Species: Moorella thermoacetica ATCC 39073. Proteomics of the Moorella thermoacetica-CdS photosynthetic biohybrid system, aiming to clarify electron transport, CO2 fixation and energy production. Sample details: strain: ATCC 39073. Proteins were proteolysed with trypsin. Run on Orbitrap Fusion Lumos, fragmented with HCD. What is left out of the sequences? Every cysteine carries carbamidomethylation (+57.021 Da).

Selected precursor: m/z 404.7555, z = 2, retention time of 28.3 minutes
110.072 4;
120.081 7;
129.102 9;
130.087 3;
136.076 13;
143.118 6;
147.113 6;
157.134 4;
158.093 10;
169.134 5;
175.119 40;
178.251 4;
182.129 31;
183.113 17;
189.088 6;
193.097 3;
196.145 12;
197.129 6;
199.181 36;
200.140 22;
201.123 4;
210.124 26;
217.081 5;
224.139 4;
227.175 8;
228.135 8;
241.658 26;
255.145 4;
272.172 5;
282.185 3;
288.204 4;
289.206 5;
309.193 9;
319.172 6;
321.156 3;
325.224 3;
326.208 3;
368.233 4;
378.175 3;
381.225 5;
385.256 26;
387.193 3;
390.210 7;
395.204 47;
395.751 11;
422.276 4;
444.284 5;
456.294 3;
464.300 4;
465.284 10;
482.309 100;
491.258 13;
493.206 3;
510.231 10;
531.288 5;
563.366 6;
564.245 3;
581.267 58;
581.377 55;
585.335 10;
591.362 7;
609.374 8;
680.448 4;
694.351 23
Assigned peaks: y1 +R at 175.119, y2 +L at 288.204, y3 +P at 385.256, y4 +P at 482.309, y4(2+) at 241.658, y5 +V at 581.377, y6 +V at 680.448, b2 +QV at 228.135, y1-NH3 at 158.093, y3-NH3 at 368.233, y4-H2O at 464.300, y4-NH3 at 465.284, b2-H2O at 210.124, b3-H2O at 309.193, a2 at 200.140, p-H2O(2+) at 395.751, int VP-CO at 169.134, int VP at 197.129
Peptide: QVVPPLR
Chance of being right: 99%
Runners-up: none
Chemical formula: C37H65N11O9; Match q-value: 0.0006; Protein's organism: Moorella thermoacetica; Order taken from the database: none
Likely interfering peptide: EIRPIITASGR, charge 3, m/z 404.91; its peaks: y3 at 319.172, y4 at 390.210, y5 at 491.258, b5 at 609.374